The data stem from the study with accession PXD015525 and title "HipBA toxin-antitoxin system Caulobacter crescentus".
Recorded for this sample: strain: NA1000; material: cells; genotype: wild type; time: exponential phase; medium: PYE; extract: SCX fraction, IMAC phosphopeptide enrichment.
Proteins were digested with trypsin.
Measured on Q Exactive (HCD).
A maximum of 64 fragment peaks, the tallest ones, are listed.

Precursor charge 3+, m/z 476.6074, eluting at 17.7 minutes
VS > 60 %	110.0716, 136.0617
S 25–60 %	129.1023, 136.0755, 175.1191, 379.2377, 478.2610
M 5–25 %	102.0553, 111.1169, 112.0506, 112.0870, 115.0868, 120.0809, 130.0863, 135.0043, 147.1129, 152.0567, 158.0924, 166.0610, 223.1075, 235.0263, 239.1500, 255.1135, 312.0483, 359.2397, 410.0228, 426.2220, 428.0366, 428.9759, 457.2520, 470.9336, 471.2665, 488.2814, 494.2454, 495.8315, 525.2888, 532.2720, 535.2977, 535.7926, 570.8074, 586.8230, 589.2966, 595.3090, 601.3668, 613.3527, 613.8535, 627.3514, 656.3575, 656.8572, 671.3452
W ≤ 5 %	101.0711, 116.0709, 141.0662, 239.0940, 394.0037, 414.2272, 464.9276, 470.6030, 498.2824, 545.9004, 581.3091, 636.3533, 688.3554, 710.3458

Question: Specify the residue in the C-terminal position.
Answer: That is arginine (R).

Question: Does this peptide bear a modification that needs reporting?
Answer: Negative.

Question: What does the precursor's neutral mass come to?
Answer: First m/z − 1.00728, then × 3: 1426.800 Da.

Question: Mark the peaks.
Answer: 175.1191 is y1; 359.2397 is y3; 488.2814 is y4; 601.3668 is y5; 379.2377 is y6^2; 586.8230 is y11^2; 457.2520 is b5; 671.3452 is b7; 414.2272 is b8^2; 570.8074 is b11^2; 627.3514 is b12^2; 158.0924 is y1-17; 656.3575 is y12-17^2; 239.1500 is b2-17; 120.0809 is b2-17^2; 470.6030 is parent-18^3; 470.9336 is parent-17^3; 102.0553 is Imm-E; 112.0870 is Imm-R-17; 656.8572 is y12-17^2 M+1

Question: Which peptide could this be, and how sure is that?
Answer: VRGSGVDRLEALR (near certain, 99%)